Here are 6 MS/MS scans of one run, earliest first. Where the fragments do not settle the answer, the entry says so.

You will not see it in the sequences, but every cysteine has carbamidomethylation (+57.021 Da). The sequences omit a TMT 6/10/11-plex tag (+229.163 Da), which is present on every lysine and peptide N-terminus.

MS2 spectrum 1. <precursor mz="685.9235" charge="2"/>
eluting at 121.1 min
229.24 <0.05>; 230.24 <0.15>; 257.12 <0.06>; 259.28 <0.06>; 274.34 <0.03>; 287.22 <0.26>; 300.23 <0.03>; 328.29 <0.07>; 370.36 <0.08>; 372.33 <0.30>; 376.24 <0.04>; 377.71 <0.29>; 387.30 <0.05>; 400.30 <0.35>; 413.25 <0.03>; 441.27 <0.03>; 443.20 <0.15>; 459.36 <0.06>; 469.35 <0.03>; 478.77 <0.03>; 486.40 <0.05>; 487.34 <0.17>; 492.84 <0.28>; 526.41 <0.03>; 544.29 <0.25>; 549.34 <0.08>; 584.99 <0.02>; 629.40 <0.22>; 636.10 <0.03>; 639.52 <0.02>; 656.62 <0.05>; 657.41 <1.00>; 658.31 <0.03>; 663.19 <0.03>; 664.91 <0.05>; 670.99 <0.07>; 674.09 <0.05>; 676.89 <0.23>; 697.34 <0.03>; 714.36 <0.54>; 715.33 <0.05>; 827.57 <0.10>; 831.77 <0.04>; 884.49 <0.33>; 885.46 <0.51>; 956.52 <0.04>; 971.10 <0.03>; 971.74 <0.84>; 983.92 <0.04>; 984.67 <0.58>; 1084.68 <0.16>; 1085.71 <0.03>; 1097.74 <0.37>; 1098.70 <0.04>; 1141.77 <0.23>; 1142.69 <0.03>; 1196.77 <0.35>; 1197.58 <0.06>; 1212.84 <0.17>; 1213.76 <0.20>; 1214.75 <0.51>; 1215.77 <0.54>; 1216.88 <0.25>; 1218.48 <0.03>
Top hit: GISGLPMVIVR
Probability: 99%
Not ruled out: none in contention
Interpreted peaks:
229.24 <0.05> = none; 230.24 <0.15> = none; 257.12 <0.06> = y2-17; 259.28 <0.06> = a1; 274.34 <0.03> = y2; 287.22 <0.26> = b1; 300.23 <0.03> = none; 328.29 <0.07> = none; 370.36 <0.08> = y3-17; 372.33 <0.30> = a2; 376.24 <0.04> = none; 377.71 <0.29> = none; 387.30 <0.05> = y3; 400.30 <0.35> = b2; 413.25 <0.03> = none; 441.27 <0.03> = none; 443.20 <0.15> = y8^2+; 459.36 <0.06> = a3; 469.35 <0.03> = none; 478.77 <0.03> = none; 486.40 <0.05> = y4; 487.34 <0.17> = b3; 492.84 <0.28> = none; 526.41 <0.03> = b4-18; 544.29 <0.25> = b4; 549.34 <0.08> = none; 584.99 <0.02> = none; 629.40 <0.22> = a5; 636.10 <0.03> = none; 639.52 <0.02> = b5-18; 656.62 <0.05> = none; 657.41 <1.00> = b5; 658.31 <0.03> = b5 13C; 663.19 <0.03> = none; 664.91 <0.05> = none; 670.99 <0.07> = none; 674.09 <0.05> = none; 676.89 <0.23> = parent-18^2+; 697.34 <0.03> = y6-17; 714.36 <0.54> = y6; 715.33 <0.05> = y6 13C; 827.57 <0.10> = y7; 831.77 <0.04> = none; 884.49 <0.33> = y8; 885.46 <0.51> = b7; 956.52 <0.04> = none; 971.10 <0.03> = none; 971.74 <0.84> = y9; 983.92 <0.04> = none; 984.67 <0.58> = b8; 1084.68 <0.16> = y10; 1085.71 <0.03> = y10 13C; 1097.74 <0.37> = b9; 1098.70 <0.04> = b9 13C; 1141.77 <0.23> = none; 1142.69 <0.03> = none; 1196.77 <0.35> = b10; 1197.58 <0.06> = b10 13C; 1212.84 <0.17> = none; 1213.76 <0.20> = none; 1214.75 <0.51> = none; 1215.77 <0.54> = none; 1216.88 <0.25> = none; 1218.48 <0.03> = none

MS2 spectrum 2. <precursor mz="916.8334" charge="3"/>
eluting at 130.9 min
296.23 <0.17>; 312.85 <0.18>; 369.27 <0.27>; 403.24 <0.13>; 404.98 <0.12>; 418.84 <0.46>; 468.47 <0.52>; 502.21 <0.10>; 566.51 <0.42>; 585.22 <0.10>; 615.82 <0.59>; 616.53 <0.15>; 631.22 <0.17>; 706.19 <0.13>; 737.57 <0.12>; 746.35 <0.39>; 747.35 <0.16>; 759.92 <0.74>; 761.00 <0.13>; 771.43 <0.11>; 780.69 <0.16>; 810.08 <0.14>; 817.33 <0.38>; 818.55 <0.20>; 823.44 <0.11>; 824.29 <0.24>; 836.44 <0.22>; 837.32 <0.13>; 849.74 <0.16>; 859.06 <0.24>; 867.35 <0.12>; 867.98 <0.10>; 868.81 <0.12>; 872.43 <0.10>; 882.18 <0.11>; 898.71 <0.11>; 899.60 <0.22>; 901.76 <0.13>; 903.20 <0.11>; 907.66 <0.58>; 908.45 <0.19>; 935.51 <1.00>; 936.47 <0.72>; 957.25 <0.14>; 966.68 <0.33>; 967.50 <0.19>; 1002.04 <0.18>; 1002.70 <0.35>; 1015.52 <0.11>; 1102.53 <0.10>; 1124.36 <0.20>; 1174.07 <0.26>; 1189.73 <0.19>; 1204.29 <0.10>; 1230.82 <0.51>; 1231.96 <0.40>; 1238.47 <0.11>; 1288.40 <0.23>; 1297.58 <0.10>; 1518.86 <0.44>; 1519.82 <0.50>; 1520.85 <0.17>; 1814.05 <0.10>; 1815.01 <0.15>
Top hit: GAHQ(deam)LVVPVVPTMSSVVADEVEVR
Probability: 90%
Not ruled out: none in contention
Interpreted peaks:
296.23 <0.17> = none; 312.85 <0.18> = b4^2+; 369.27 <0.27> = b5^2+; 403.24 <0.13> = y3; 404.98 <0.12> = none; 418.84 <0.46> = b6^2+; 468.47 <0.52> = b7^2+; 502.21 <0.10> = y4; 566.51 <0.42> = b9^2+; 585.22 <0.10> = none; 615.82 <0.59> = b10^2+; 616.53 <0.15> = none; 631.22 <0.17> = y5; 706.19 <0.13> = none; 737.57 <0.12> = none; 746.35 <0.39> = y6; 747.35 <0.16> = y6 13C; 759.92 <0.74> = y14^2+; 761.00 <0.13> = none; 771.43 <0.11> = b13-18^2+; 780.69 <0.16> = b13^2+; 810.08 <0.14> = none; 817.33 <0.38> = y7; 818.55 <0.20> = none; 823.44 <0.11> = none; 824.29 <0.24> = b14^2+; 836.44 <0.22> = b6; 837.32 <0.13> = b6 13C; 849.74 <0.16> = none; 859.06 <0.24> = none; 867.35 <0.12> = b15^2+; 867.98 <0.10> = none; 868.81 <0.12> = none; 872.43 <0.10> = none; 882.18 <0.11> = none; 898.71 <0.11> = none; 899.60 <0.22> = none; 901.76 <0.13> = none; 903.20 <0.11> = none; 907.66 <0.58> = y17^2+; 908.45 <0.19> = none; 935.51 <1.00> = b7; 936.47 <0.72> = b7 13C; 957.25 <0.14> = y18^2+; 966.68 <0.33> = b17^2+; 967.50 <0.19> = none; 1002.04 <0.18> = b18^2+; 1002.70 <0.35> = none; 1015.52 <0.11> = y9; 1102.53 <0.10> = y10; 1124.36 <0.20> = b20^2+; 1174.07 <0.26> = b21^2+; 1189.73 <0.19> = y11; 1204.29 <0.10> = none; 1230.82 <0.51> = b10; 1231.96 <0.40> = b10 13C; 1238.47 <0.11> = b22^2+; 1288.40 <0.23> = none; 1297.58 <0.10> = none; 1518.86 <0.44> = y14; 1519.82 <0.50> = y14 13C; 1520.85 <0.17> = none; 1814.05 <0.10> = y17; 1815.01 <0.15> = b16-18

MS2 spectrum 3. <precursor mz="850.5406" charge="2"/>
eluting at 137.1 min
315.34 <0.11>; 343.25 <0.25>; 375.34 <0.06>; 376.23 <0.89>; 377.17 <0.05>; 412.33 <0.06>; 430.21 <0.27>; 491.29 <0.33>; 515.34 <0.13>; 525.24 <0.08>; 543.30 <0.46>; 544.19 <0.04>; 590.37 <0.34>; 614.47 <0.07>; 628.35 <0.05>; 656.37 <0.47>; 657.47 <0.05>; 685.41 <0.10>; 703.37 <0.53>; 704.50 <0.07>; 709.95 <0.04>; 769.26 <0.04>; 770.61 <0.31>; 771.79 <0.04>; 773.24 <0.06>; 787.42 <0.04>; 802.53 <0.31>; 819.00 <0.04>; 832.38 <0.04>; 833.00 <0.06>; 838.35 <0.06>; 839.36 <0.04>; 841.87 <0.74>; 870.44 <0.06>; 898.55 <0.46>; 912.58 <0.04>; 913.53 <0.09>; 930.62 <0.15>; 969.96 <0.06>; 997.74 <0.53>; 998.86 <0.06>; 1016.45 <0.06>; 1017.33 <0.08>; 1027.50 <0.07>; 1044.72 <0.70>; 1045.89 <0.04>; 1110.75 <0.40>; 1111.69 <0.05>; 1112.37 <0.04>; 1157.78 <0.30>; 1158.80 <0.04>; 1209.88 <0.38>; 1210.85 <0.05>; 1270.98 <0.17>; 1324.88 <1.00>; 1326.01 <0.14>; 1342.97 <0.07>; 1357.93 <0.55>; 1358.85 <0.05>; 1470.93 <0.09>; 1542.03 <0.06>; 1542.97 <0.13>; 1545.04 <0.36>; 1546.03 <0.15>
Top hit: ISLINQVLVDK
Probability: 99%
Not ruled out: none in contention
Interpreted peaks:
315.34 <0.11> = a1; 343.25 <0.25> = b1; 375.34 <0.06> = none; 376.23 <0.89> = y1; 377.17 <0.05> = y1 13C; 412.33 <0.06> = b2-18; 430.21 <0.27> = b2; 491.29 <0.33> = y2; 515.34 <0.13> = a3; 525.24 <0.08> = b3-18; 543.30 <0.46> = b3; 544.19 <0.04> = b3 13C; 590.37 <0.34> = y3; 614.47 <0.07> = none; 628.35 <0.05> = a4; 656.37 <0.47> = b4; 657.47 <0.05> = b4 13C; 685.41 <0.10> = y4-18; 703.37 <0.53> = y4; 704.50 <0.07> = y4 13C; 709.95 <0.04> = none; 769.26 <0.04> = none; 770.61 <0.31> = b5; 771.79 <0.04> = b5 13C; 773.24 <0.06> = none; 787.42 <0.04> = none; 802.53 <0.31> = y5; 819.00 <0.04> = none; 832.38 <0.04> = none; 833.00 <0.06> = none; 838.35 <0.06> = none; 839.36 <0.04> = none; 841.87 <0.74> = parent-18^2+; 870.44 <0.06> = none; 898.55 <0.46> = b6; 912.58 <0.04> = y6-18; 913.53 <0.09> = y6-17; 930.62 <0.15> = y6; 969.96 <0.06> = none; 997.74 <0.53> = b7; 998.86 <0.06> = b7 13C; 1016.45 <0.06> = none; 1017.33 <0.08> = none; 1027.50 <0.07> = y7-17; 1044.72 <0.70> = y7; 1045.89 <0.04> = y7 13C; 1110.75 <0.40> = b8; 1111.69 <0.05> = b8 13C; 1112.37 <0.04> = none; 1157.78 <0.30> = y8; 1158.80 <0.04> = y8 13C; 1209.88 <0.38> = b9; 1210.85 <0.05> = b9 13C; 1270.98 <0.17> = y9; 1324.88 <1.00> = b10; 1326.01 <0.14> = b10 13C; 1342.97 <0.07> = none; 1357.93 <0.55> = y10; 1358.85 <0.05> = y10 13C; 1470.93 <0.09> = none; 1542.03 <0.06> = none; 1542.97 <0.13> = none; 1545.04 <0.36> = none; 1546.03 <0.15> = none

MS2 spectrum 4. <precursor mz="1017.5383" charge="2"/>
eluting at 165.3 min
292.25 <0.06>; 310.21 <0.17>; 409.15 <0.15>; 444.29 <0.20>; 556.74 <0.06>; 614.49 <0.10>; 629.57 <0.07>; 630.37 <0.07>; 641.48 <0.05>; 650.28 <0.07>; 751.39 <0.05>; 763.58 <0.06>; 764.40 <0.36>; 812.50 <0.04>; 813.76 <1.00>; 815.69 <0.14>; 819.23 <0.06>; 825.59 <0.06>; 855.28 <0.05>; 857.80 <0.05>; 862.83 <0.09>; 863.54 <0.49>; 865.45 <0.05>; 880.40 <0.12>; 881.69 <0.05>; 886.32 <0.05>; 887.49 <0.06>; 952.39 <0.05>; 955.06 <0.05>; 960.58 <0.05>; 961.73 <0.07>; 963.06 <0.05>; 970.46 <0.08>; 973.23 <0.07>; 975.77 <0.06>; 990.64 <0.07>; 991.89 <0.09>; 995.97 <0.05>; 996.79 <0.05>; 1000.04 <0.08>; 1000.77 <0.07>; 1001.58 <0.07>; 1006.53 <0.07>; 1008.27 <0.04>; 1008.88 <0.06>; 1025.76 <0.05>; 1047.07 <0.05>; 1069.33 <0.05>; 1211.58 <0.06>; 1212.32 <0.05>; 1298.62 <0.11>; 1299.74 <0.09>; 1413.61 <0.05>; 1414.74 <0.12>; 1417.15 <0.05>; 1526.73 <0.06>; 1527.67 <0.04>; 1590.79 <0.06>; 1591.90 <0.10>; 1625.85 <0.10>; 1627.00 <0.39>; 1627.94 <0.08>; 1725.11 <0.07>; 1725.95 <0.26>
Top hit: ITPPIEMTDADLVVQY
Probability: 99%
Not ruled out: none in contention
Interpreted peaks:
292.25 <0.06> = y2-18; 310.21 <0.17> = y2; 409.15 <0.15> = y3; 444.29 <0.20> = b2; 556.74 <0.06> = none; 614.49 <0.10> = none; 629.57 <0.07> = none; 630.37 <0.07> = none; 641.48 <0.05> = none; 650.28 <0.07> = none; 751.39 <0.05> = b5; 763.58 <0.06> = none; 764.40 <0.36> = none; 812.50 <0.04> = none; 813.76 <1.00> = none; 815.69 <0.14> = none; 819.23 <0.06> = none; 825.59 <0.06> = none; 855.28 <0.05> = none; 857.80 <0.05> = none; 862.83 <0.09> = none; 863.54 <0.49> = none; 865.45 <0.05> = none; 880.40 <0.12> = b6; 881.69 <0.05> = none; 886.32 <0.05> = none; 887.49 <0.06> = none; 952.39 <0.05> = none; 955.06 <0.05> = none; 960.58 <0.05> = none; 961.73 <0.07> = none; 963.06 <0.05> = none; 970.46 <0.08> = none; 973.23 <0.07> = none; 975.77 <0.06> = none; 990.64 <0.07> = none; 991.89 <0.09> = none; 995.97 <0.05> = none; 996.79 <0.05> = none; 1000.04 <0.08> = none; 1000.77 <0.07> = none; 1001.58 <0.07> = none; 1006.53 <0.07> = y9-17; 1008.27 <0.04> = none; 1008.88 <0.06> = none; 1025.76 <0.05> = none; 1047.07 <0.05> = none; 1069.33 <0.05> = none; 1211.58 <0.06> = none; 1212.32 <0.05> = none; 1298.62 <0.11> = b10; 1299.74 <0.09> = b10 13C; 1413.61 <0.05> = b11; 1414.74 <0.12> = none; 1417.15 <0.05> = none; 1526.73 <0.06> = b12; 1527.67 <0.04> = b12 13C; 1590.79 <0.06> = y14; 1591.90 <0.10> = none; 1625.85 <0.10> = b13; 1627.00 <0.39> = none; 1627.94 <0.08> = none; 1725.11 <0.07> = b14; 1725.95 <0.26> = none

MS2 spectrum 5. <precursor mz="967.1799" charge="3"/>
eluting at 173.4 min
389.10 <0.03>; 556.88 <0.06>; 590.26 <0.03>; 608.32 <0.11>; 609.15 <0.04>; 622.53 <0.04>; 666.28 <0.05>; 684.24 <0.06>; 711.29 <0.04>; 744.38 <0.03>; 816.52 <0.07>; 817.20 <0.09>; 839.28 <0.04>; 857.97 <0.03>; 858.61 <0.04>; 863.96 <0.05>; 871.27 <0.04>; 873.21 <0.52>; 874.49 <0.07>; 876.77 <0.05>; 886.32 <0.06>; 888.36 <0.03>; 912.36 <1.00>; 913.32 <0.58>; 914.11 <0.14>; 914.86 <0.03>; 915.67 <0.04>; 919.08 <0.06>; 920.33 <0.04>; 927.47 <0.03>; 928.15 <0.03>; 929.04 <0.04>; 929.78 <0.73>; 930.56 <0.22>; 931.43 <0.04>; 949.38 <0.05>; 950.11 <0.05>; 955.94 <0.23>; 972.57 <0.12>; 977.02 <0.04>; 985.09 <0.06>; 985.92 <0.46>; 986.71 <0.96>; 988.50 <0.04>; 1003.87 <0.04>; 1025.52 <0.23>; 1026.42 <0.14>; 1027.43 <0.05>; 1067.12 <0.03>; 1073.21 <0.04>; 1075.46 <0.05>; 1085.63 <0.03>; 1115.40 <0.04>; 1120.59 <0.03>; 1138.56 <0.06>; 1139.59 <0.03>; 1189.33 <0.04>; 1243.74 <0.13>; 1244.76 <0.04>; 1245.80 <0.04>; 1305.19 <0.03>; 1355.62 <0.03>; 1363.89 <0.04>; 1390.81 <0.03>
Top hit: SFGSPPAVTGISWDLLLPM(ox)GSTYTR isolated at M+1
Probability: 40%
Not ruled out: SLTTGPPAALWEQGTSSGPLSIALCR (15%)
The fragments do not clearly separate these candidates.
Interpreted peaks for the first candidate:
389.10 <0.03> = none; 556.88 <0.06> = none; 590.26 <0.03> = b4-18; 608.32 <0.11> = b4; 609.15 <0.04> = b4 13C; 622.53 <0.04> = none; 666.28 <0.05> = none; 684.24 <0.06> = y6; 711.29 <0.04> = none; 744.38 <0.03> = none; 816.52 <0.07> = b14^2+; 817.20 <0.09> = none; 839.28 <0.04> = none; 857.97 <0.03> = none; 858.61 <0.04> = none; 863.96 <0.05> = none; 871.27 <0.04> = none; 873.21 <0.52> = b15^2+; 874.49 <0.07> = none; 876.77 <0.05> = none; 886.32 <0.06> = none; 888.36 <0.03> = none; 912.36 <1.00> = none; 913.32 <0.58> = none; 914.11 <0.14> = none; 914.86 <0.03> = none; 915.67 <0.04> = none; 919.08 <0.06> = none; 920.33 <0.04> = none; 927.47 <0.03> = none; 928.15 <0.03> = none; 929.04 <0.04> = none; 929.78 <0.73> = b16^2+; 930.56 <0.22> = none; 931.43 <0.04> = none; 949.38 <0.05> = none; 950.11 <0.05> = none; 955.94 <0.23> = none; 972.57 <0.12> = b8; 977.02 <0.04> = none; 985.09 <0.06> = none; 985.92 <0.46> = b17^2+; 986.71 <0.96> = none; 988.50 <0.04> = none; 1003.87 <0.04> = none; 1025.52 <0.23> = b18-18^2+; 1026.42 <0.14> = none; 1027.43 <0.05> = none; 1067.12 <0.03> = none; 1073.21 <0.04> = none; 1075.46 <0.05> = none; 1085.63 <0.03> = none; 1115.40 <0.04> = none; 1120.59 <0.03> = none; 1138.56 <0.06> = none; 1139.59 <0.03> = none; 1189.33 <0.04> = none; 1243.74 <0.13> = b11; 1244.76 <0.04> = b11 13C; 1245.80 <0.04> = none; 1305.19 <0.03> = none; 1355.62 <0.03> = none; 1363.89 <0.04> = none; 1390.81 <0.03> = none

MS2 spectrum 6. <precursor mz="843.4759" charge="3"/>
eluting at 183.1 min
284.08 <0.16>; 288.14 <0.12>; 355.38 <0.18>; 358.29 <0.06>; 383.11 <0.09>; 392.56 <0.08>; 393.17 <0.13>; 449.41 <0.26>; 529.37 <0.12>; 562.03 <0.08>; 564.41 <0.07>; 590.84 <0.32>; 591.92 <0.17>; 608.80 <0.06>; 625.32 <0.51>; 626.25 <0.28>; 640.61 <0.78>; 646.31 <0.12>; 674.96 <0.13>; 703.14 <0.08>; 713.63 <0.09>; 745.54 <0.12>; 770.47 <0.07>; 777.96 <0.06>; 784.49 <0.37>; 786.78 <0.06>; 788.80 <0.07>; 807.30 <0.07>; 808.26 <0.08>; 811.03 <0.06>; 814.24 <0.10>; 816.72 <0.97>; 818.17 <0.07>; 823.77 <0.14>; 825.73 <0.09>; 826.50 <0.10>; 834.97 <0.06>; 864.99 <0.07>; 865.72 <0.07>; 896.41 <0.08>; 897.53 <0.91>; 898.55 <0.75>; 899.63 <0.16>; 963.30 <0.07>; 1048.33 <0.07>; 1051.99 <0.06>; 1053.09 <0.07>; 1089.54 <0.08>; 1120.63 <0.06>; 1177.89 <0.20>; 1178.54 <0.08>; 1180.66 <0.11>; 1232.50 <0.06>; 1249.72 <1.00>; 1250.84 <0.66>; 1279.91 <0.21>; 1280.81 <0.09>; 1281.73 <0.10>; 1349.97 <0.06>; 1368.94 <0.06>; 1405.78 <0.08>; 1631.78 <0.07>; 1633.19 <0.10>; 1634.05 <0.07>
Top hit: SLVIAALPEGVPTWWDLYIR
Probability: 99%
Not ruled out: none in contention
Interpreted peaks:
284.08 <0.16> = none; 288.14 <0.12> = y2; 355.38 <0.18> = none; 358.29 <0.06> = none; 383.11 <0.09> = none; 392.56 <0.08> = none; 393.17 <0.13> = none; 449.41 <0.26> = b7^2+; 529.37 <0.12> = b3; 562.03 <0.08> = none; 564.41 <0.07> = y4; 590.84 <0.32> = b10^2+; 591.92 <0.17> = none; 608.80 <0.06> = none; 625.32 <0.51> = y9^2+; 626.25 <0.28> = none; 640.61 <0.78> = b11^2+; 646.31 <0.12> = none; 674.96 <0.13> = y10^2+; 703.14 <0.08> = y11^2+; 713.63 <0.09> = none; 745.54 <0.12> = none; 770.47 <0.07> = none; 777.96 <0.06> = none; 784.49 <0.37> = b6; 786.78 <0.06> = none; 788.80 <0.07> = none; 807.30 <0.07> = y13-18^2+; 808.26 <0.08> = none; 811.03 <0.06> = none; 814.24 <0.10> = none; 816.72 <0.97> = y13^2+; 818.17 <0.07> = none; 823.77 <0.14> = none; 825.73 <0.09> = none; 826.50 <0.10> = none; 834.97 <0.06> = none; 864.99 <0.07> = none; 865.72 <0.07> = none; 896.41 <0.08> = none; 897.53 <0.91> = b7; 898.55 <0.75> = none; 899.63 <0.16> = none; 963.30 <0.07> = none; 1048.33 <0.07> = none; 1051.99 <0.06> = none; 1053.09 <0.07> = none; 1089.54 <0.08> = none; 1120.63 <0.06> = none; 1177.89 <0.20> = b19^2+; 1178.54 <0.08> = none; 1180.66 <0.11> = b10; 1232.50 <0.06> = y9-17; 1249.72 <1.00> = y9; 1250.84 <0.66> = y9 13C; 1279.91 <0.21> = b11; 1280.81 <0.09> = b11 13C; 1281.73 <0.10> = none; 1349.97 <0.06> = none; 1368.94 <0.06> = none; 1405.78 <0.08> = y11; 1631.78 <0.07> = y13; 1633.19 <0.10> = none; 1634.05 <0.07> = none

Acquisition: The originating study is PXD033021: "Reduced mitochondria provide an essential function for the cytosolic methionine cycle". Sample source (organism): Paratrimastix pyriformis. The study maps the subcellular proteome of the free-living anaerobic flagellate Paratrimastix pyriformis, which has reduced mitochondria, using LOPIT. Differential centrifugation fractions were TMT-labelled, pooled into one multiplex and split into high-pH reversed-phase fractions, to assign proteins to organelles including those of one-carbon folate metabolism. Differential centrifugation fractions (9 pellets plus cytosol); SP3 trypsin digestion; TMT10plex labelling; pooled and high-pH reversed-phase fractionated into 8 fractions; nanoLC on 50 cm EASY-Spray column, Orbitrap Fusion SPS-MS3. The sample was digested using trypsin. Fragmentation by CID; spectra measured on Orbitrap Fusion. The fragment scans are low resolution (about ±0.5 m/z).